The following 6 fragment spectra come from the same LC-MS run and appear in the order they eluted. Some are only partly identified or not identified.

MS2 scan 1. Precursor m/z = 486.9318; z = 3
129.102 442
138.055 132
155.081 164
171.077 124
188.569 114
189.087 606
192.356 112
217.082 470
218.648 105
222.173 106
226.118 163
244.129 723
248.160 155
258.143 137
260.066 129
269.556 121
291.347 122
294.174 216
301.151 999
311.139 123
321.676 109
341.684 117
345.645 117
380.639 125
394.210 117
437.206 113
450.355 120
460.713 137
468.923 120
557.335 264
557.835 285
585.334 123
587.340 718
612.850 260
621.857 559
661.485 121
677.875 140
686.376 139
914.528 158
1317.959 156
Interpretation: SEEAKQKAPELTK [very high]
Precursor mass error: +0.7 ppm
Peaks accounted for:
y_2: 248.160
y_5: 587.340
y_5^2+: 294.174
y_8: 914.528
y_10^2+: 557.335
y_11^2+: 621.857
y_12^2+: 686.376
b_2: 217.082
y_1-18: 129.102
y_11-18^2+: 612.850
a_2: 189.087
y_10^2+ iso1: 557.835

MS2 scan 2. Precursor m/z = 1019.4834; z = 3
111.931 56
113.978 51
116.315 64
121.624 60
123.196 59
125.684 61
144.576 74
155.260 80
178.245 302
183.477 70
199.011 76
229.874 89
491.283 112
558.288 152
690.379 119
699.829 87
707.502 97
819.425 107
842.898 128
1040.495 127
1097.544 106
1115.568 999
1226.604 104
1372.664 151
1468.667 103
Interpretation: VADAENKPSQATADSQAEQPAQEAQASSVK [low]
Peaks accounted for:
y_5: 491.283
y_7: 690.379
y_8: 819.425
y_11: 1115.568
y_11^2+: 558.288
y_13: 1372.664
b_10: 1040.495
b_14^2+: 699.829
b_17^2+: 842.898
y_12-17: 1226.604
b_15-17: 1468.667

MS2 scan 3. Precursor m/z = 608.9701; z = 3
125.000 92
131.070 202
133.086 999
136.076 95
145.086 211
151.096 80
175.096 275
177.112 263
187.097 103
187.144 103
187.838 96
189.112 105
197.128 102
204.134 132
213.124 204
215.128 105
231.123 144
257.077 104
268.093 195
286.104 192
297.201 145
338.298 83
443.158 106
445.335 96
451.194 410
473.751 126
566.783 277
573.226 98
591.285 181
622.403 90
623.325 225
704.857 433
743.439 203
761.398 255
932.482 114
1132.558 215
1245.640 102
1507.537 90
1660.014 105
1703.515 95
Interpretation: DSTLYLGETRVEQEGK [high]
Precursor mass error: -0.9 ppm
Peaks accounted for:
y_2: 204.134
y_4^2+: 231.123
y_8^2+: 473.751
y_10: 1132.558
y_10^2+: 566.783
y_11: 1245.640
y_11^2+: 623.325
y_12^2+: 704.857
y_13^2+: 761.398
b_3-18: 286.104
imm Y: 136.076

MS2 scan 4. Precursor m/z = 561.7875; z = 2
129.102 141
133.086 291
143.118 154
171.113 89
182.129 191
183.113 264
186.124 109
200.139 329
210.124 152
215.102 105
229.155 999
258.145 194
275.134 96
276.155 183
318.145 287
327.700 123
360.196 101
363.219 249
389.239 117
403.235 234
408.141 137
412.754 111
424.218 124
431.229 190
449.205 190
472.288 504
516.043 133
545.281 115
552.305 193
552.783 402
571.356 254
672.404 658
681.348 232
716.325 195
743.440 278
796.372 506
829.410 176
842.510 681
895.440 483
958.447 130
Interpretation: QVVDEYIEK [very high]
Precursor mass error: -0.0 ppm
Peaks accounted for:
y_2: 276.155
y_3: 389.239
y_4: 552.305
y_5: 681.348
y_6: 796.372
y_7: 895.440
y_1-18: 129.102
y_2-18: 258.145
b_2-18: 210.124
b_4-18: 424.218
b_6-18: 716.325
b_7-18: 829.410
b_8-18: 958.447
a_2: 200.139
parent-18^2+: 552.783
int DEY: 408.141

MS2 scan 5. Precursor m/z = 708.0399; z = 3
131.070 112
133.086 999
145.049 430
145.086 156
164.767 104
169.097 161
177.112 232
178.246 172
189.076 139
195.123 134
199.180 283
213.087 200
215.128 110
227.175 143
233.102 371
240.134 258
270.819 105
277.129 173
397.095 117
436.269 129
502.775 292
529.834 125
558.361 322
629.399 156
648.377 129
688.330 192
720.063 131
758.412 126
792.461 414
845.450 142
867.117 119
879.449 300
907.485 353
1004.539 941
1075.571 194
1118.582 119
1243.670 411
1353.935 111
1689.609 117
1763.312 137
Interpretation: IISTTYEAPAAPDYAGLAVAK [high]
Precursor mass error: -0.7 ppm
Peaks accounted for:
y_6: 558.361
y_7: 629.399
y_8: 792.461
y_9: 907.485
y_10: 1004.539
y_10^2+: 502.775
y_11: 1075.571
y_13: 1243.670
b_2: 227.175
b_8: 879.449
b_11: 1118.582
a_2: 199.180
int AP: 169.097
int PD: 213.087
int APA: 240.134

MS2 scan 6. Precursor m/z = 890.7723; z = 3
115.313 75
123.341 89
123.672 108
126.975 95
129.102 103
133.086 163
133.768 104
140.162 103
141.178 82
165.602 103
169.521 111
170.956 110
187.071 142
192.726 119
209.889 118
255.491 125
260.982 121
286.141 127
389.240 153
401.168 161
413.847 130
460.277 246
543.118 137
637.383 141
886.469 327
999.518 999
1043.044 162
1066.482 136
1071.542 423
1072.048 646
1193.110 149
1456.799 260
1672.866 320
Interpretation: VGEDQGSPEVTDGPKTEEELLALEK [high]
Precursor mass error: +1.2 ppm
Protein match: Endo-alpha-N-acetylgalactosaminidase (SP_0368, Q2MGH6)
Protein's organism: Streptococcus pneumoniae
Peaks accounted for:
y_3: 389.240
y_4: 460.277
y_13: 1456.799
y_15: 1672.866
y_16^2+: 886.469
y_18^2+: 999.518
y_19^2+: 1043.044
y_20^2+: 1071.542
b_3: 286.141
b_4: 401.168
a_2: 129.102
int GE: 187.071
y_20^2+ iso1: 1072.048

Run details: Species of origin: Streptococcus pneumoniae. Surface proteomics of 11 genetically diverse clinical Streptococcus pneumoniae strains, selected by pan-genome analysis, to find species-specific protein and peptide biomarkers for diagnostics and treatment targets. Each strain was surface-shaved with trypsin in three biological replicates and analysed by label-free LC-MS/MS. Recorded for this sample: strain: CCUG 17113; material: intact cells (surface-shaved peptides); medium: Columbia agar with 5% horse blood; time: 18 h (stationary phase); extract: trypsin surface shaving; method: Orbitrap Fusion Lumos, DDA. The proteins had been digested by trypsin.